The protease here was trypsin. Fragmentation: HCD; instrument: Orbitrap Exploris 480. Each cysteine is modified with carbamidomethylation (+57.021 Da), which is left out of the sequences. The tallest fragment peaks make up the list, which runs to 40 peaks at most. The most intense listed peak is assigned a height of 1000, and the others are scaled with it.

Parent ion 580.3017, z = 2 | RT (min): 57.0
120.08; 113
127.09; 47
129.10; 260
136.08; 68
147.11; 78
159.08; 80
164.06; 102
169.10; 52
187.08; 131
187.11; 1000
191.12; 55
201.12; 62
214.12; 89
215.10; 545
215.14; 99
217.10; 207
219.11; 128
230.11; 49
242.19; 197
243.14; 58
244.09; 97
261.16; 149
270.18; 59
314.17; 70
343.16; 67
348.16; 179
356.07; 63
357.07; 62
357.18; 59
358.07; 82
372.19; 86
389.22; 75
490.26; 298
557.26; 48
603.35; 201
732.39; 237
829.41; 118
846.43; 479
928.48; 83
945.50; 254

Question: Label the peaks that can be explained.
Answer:
y1-H2O	129.10
y1	147.11
a2	187.11
VN internal	214.12
b2	215.10
LT internal	215.14
TQ internal	230.11
EL internal	243.14
NE internal	244.09
y2	261.16
b3	314.17
VNE internal	343.16
NEL internal	357.18
y3-NH3	372.19
y3	389.22
y4	490.26
b5	557.26
y5	603.35
y6	732.39
y7-NH3	829.41
y7	846.43
y8	945.50

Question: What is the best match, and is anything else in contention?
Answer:
* DVVNELTQNK (almost certain)

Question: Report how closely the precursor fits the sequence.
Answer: Taking 580.3013 as the calculated m/z, the error equals +0.7 ppm.